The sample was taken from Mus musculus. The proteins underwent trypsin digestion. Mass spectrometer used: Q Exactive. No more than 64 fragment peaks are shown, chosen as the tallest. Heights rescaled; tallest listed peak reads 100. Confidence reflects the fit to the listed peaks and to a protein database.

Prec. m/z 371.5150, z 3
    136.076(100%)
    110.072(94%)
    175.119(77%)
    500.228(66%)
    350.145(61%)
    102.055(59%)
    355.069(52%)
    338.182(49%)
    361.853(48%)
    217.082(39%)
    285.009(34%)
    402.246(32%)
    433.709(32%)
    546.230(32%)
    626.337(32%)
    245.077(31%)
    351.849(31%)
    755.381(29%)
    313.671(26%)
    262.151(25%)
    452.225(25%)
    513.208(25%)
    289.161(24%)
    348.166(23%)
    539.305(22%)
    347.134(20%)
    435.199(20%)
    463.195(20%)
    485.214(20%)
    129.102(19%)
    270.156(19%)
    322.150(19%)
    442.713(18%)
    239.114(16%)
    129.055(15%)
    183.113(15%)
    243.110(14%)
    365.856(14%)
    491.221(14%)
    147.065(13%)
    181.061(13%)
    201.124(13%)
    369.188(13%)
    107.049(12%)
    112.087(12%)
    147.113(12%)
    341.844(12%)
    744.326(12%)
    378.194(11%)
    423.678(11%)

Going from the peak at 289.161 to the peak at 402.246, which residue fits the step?
The peaks are 113.085 apart, matching leucine or isoleucine (L/I) with residue mass 113.084.

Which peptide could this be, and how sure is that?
{"LDEESHINR": 0.99}

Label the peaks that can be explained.
y(1) (175.119); y(2) (289.161); y(3) (402.246); y(4) (539.305); y(4)++ (270.156); y(5) (626.337); y(5)++ (313.671); y(6) (755.381); y(6)++ (378.194); y(7)++ (442.713); y(8)++ (500.228); y(6)-H2O++ (369.188); y(7)-H2O++ (433.709); y(8)-H2O++ (491.221); a(2) (201.124); int(SHI) (338.182); int(SHIN) (452.225); Imm-E (102.055); Imm-H (110.072); Imm-R-NH3 (112.087)

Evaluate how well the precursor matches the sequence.
Taking 371.5159 as the calculated m/z, the error equals -2.4 ppm.

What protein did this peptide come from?
Voltage-dependent R-type calcium channel subunit alpha-1E (Cacna1e, Q61290), residues 1637 to 1645.

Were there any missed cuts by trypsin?
There are none.

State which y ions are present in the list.
y1, y2, y3, y4, y5, y6, y7 and y8.